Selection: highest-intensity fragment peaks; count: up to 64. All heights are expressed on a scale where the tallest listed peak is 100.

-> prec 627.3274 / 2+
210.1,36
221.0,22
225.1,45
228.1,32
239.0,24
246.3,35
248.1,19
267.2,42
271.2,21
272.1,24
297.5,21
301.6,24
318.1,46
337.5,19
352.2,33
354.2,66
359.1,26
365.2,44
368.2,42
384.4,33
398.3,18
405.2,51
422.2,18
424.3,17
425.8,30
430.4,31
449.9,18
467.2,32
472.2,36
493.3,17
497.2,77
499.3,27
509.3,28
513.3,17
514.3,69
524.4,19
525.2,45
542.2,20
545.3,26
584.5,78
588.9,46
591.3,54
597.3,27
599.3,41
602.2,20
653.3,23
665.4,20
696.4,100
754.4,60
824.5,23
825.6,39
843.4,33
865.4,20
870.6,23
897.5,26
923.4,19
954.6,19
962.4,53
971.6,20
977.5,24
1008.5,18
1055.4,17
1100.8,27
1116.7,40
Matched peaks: 228.1 y2-H2O | 246.3 y2 | 248.1 b2-H2O | 359.1 y3 | 398.3 a3 | 430.4 y4 | 497.2 b4 | 696.4 b6 | 824.5 b7 | 971.6 y9-NH3 | 1008.5 b9 | 1116.7 y10
Top hit: HQC[Carbamidomethyl]AQAQALVK
Confidence in the match: secure
Modifications: carbamidomethylation on C3; Formula: C52H88N18O16S; Theoretical neutral mass: 1252.6346 Da; Matched intensity: 21%; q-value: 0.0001; Observed mass: 1252.640 Da; Order not fixed by the main ion series: Q2-A4, Q5-A6, V10-K11

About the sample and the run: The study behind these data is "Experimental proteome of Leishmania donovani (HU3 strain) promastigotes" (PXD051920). The sample under study is from Leishmania donovani. Mid-log promastigotes lysed in SDS/urea buffer; S-Trap trypsin digestion or short-run SDS-PAGE in-gel digestion with trypsin or chymotrypsin; C18 desalting; nanoLC (180 min gradient, C18) on LTQ-Orbitrap Velos Pro, top-20 DDA with dynamic exclusion. Experimental condition: strain: HU3; material: promastigote cells; time: mid-logarithmic growth phase; medium: RPMI with 10% fetal bovine serum and hemin. Protease: trypsin. The instrument in this experiment was LTQ Orbitrap Velos. Low-resolution MS/MS; allow 0.5 m/z on fragment masses.